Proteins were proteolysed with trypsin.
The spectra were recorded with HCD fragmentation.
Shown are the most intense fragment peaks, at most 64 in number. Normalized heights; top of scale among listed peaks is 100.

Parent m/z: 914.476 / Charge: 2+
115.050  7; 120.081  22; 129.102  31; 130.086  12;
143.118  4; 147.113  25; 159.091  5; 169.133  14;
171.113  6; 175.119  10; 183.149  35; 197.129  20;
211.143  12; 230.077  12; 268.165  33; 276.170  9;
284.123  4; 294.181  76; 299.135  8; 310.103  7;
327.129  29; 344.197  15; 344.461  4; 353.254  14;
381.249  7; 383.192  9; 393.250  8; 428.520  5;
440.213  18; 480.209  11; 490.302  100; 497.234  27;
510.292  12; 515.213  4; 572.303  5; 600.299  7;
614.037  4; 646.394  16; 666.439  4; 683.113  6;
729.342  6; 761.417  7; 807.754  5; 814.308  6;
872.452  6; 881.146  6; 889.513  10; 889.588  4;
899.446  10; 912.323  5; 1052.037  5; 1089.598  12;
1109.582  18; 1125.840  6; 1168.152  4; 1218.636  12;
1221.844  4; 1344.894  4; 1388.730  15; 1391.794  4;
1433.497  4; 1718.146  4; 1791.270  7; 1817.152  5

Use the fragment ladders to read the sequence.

The precursor sits at m/z 914.476 with charge 2+, so the neutral mass is 1826.937 Da.

y series | from C-terminus | start H2O + H+ (19.018):
y1 147.113: +128.095 = K
y2 294.181: +147.068 = F
y3 393.250: +99.069 = V
y4 490.302: +97.052 = P
y ion 646.394: +156.092 = a mass that would fit R, or G + V
y ion 761.417: +115.023 = D
y ion 889.513: +128.096 = K
y ion 1089.598: +200.085 = a mass that would fit A + E
y ion 1218.636: +129.038 = E
y ion 1388.730: +170.094 = a mass that would fit A + V, or G + L/I
From the final y ion to the whole peptide (MH+): 439.21 = an unassigned stretch

b ladder, starting at 1.007 for a proton, read from the N-terminus:
b ion 115.050: +114.043 = perhaps N, or G + G
b ion 230.077: +115.027 = D
b ion 327.129: +97.052 = P
b ion 440.213: +113.084 = L/I
b ion 497.234: +57.021 = G

From b 497.234, y 1218.636 and the neutral mass: 113.08 = L/I

These singly charged ions give only part of the sequence: [114.043]DPLGLE[200.085]KD[156.092]PVFK. Read L as L or I.

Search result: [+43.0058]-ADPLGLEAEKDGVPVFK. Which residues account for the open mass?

114.043: [+43.0058]-A, 114.043 by calculation
200.085: AE, 200.080 by calculation
156.092: GV, 156.090 by calculation
The whole peptide comes to 1826.941 Da, against 1826.937 measured.

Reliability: 0.99
Peaks accounted for: {"b1": 115.050, "Imm-F": 120.081, "y1-H2O": 129.102, "y1-NH3": 130.086, "internal LG-CO": 143.118, "y1": 147.113, "internal VP-CO": 169.133, "internal LG": 171.113, "internal PL-CO": 183.149, "internal VP": 197.129, "internal PL": 211.143, "b2": 230.077, "internal PLG": 268.165, "y2-H2O": 276.170, "y2": 294.181, "a3": 299.135, "b3": 327.129, "internal PVF": 344.197, "internal PLGL": 381.249, "internal DPLG": 383.192, "y3": 393.250, "b4": 440.213, "y4": 490.302, "b5": 497.234, "internal PLGLE": 510.292, "y6": 646.394, "y7": 761.417, "y8": 889.513, "y10": 1089.598, "y11": 1218.636, "y13": 1388.730}